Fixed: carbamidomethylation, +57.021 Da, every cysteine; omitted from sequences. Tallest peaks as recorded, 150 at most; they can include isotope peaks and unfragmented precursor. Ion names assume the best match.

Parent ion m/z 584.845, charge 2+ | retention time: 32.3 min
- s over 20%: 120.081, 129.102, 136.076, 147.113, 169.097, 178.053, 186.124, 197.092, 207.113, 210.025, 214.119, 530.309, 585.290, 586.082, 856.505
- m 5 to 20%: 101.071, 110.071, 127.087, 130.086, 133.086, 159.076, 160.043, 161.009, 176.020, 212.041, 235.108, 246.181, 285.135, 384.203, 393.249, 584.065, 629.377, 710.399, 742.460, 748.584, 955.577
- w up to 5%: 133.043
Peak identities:
y1 +K	147.11
y2 +V	246.18
y3 +F	393.25
y4 +H	530.31
y5 +V	629.38
y6 +I	742.46
y7 +N	856.51
y8 +V	955.58
b2 +VN	214.12
y1-H2O	129.10
y1-NH3	130.09
b2-NH3	197.09
a2	186.12
internal HF	285.14
internal VHF	384.20
H immonium	110.07
F immonium	120.08
Rank 1: VNVNIVHFVK
Match confidence: almost certain
Calculated monoisotopic mass: 1167.6764 Da | Share of listed intensity explained: 49% | Measured neutral mass: 1167.675 Da

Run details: This sample is of Macrostomum lignano origin. Proteins were proteolysed with trypsin. The fragmentation method was HCD, and the measurements were made on Q Exactive.